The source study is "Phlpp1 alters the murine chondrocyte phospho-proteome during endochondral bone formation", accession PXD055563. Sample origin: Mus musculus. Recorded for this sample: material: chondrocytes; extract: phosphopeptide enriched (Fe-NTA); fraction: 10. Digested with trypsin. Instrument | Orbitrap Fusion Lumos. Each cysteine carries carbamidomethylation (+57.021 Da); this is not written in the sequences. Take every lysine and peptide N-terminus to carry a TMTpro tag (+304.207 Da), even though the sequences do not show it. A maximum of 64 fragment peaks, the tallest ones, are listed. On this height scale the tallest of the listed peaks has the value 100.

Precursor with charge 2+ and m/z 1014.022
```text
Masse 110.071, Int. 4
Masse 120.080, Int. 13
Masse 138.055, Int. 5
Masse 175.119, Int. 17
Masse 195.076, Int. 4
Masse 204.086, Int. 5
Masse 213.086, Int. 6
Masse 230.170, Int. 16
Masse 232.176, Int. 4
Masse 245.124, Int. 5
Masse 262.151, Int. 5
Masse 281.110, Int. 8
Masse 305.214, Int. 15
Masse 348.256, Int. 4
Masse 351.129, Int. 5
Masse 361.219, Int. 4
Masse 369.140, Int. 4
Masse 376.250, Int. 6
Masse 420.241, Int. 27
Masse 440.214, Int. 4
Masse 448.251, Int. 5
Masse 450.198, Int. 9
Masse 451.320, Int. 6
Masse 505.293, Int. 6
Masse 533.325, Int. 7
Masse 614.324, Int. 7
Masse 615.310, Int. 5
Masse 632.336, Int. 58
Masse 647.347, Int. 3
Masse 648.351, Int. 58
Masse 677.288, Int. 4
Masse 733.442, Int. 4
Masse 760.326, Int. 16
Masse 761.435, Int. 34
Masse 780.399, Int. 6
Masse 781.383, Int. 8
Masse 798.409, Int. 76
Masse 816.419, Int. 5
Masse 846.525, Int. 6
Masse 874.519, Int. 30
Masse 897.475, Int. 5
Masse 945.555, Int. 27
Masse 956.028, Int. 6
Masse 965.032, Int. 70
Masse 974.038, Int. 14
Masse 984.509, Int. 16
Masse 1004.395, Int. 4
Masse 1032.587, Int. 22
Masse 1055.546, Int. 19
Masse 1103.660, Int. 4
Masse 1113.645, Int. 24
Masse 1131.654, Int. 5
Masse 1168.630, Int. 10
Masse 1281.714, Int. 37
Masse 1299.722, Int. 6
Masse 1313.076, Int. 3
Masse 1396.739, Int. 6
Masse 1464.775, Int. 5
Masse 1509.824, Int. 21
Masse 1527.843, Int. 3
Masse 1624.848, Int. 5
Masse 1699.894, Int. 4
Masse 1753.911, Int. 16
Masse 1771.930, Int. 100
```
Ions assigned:
m/z 175.119: y1
m/z 245.124: y2-NH3
m/z 262.151: y2
m/z 305.214: tag ion
m/z 361.219: y3
m/z 420.241: b1
m/z 448.251: y4
m/z 533.325: b2
m/z 614.324: y6-H2O
m/z 615.310: y6-NH3
m/z 632.336: y6
m/z 648.351: b3
m/z 733.442: a4
m/z 761.435: b4
m/z 798.409: y8-H3PO4
m/z 846.525: a5
m/z 874.519: b5
m/z 897.475: y9-H3PO4
m/z 945.555: b6
m/z 965.032: precursor-H3PO4²⁺
m/z 984.509: y10-H3PO4
m/z 1032.587: b7
m/z 1055.546: y11-H3PO4
m/z 1103.660: a8
m/z 1113.645: b8-H2O
m/z 1131.654: b8
m/z 1168.630: y12-H3PO4
m/z 1281.714: y13-H3PO4
m/z 1396.739: y14-H3PO4
m/z 1509.824: y15-H3PO4
Top candidate: DLDLLASVPS(+79.97)PSSVSR
Match confidence: near certain
Modified residues: phosphorylation on S10
Molecular formula: C78[13C]7H145N20[15N]2O32P
Calculated monoisotopic mass: 2026.0308 Da
Matched intensity: 66%
Bonds covered: 13 of 15
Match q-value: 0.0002
Source protein: Stromal membrane-associated protein 2 (Smap2, Q7TN29)
Protein's organism: Mus musculus
Order not shown by the fragments: P9-S10, P11-S12